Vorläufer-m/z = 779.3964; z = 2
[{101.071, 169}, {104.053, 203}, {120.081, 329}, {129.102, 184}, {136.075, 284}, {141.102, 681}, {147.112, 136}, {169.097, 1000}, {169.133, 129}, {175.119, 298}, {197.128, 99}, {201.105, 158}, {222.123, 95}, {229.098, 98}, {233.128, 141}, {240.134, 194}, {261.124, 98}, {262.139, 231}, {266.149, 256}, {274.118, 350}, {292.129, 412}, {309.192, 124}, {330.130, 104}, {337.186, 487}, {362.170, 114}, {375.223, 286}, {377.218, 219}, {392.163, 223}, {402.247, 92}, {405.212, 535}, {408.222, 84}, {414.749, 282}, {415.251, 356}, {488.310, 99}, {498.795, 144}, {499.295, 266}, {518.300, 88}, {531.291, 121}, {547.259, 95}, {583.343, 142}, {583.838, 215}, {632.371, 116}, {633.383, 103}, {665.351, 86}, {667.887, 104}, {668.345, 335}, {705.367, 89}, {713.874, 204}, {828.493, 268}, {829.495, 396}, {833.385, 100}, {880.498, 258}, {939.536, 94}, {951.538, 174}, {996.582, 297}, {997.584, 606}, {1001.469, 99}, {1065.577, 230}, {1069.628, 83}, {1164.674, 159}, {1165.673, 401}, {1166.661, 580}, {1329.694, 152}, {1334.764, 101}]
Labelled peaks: 175.12 y1 | 402.25 y3 | 531.29 y4 | 668.35 y5 | 880.50 y7 | 951.54 y8 | 1065.58 y9 | 1329.69 y11 | 665.35 y11++ | 713.87 y12++ | 229.10 b2 | 392.16 b3 | 705.37 y12-NH3++ | 201.11 a2 | 362.17 internal PYT | 101.07 imm. Q | 104.05 imm. M | 136.08 imm. Y
First choice: MPYTNAVIHEVQR [99%]
Modifications: none | Chemical formula: C68H108N20O20S | Monoisotopic mass: 1556.7769 Da | Mass error: +0.8 ppm | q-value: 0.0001 | Measured neutral mass: 1556.778 Da
Probably mixed in: FGQDDVVAPAPAPAPAPVVETKR (3+), giving 632.37 y5 | 828.49 y7 | 996.58 y9 | 1164.67 y11

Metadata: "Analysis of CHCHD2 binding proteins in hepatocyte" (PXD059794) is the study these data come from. The sample derives from Mus musculus. Sample conditions: material: primary hepatocytes; genotype: overexpression of human CHCHD2 (adenovirus); extract: co-immunoprecipitation eluate. The peptides come from proteins digested with trypsin. Instrument: Q Exactive HF.